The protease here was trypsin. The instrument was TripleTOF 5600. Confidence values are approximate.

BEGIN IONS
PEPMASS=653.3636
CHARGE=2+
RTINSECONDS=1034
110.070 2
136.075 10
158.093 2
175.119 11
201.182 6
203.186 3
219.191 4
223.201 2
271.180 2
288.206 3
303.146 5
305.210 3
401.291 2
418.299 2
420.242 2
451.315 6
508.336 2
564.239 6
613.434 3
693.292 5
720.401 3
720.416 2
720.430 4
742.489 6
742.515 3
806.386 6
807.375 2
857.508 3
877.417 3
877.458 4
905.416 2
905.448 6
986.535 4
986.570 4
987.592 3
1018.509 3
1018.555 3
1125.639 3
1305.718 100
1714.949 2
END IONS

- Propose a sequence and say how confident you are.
  YREDELVILR
Probability: 0.99
Also possible: none found

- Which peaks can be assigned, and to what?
  136.075: imm Y, 158.093: y1-NH3, 175.119: y1, 271.180: y2-NH3, 288.206: y2, 303.146: b2-NH3, 401.291: y3, 564.239: b4, 613.434: y5, 693.292: b5, 742.489: y6, 857.508: y7, 905.448: b7, 986.535: y8, 1018.509: b8, 1125.639: y9-NH3, 1305.718: parent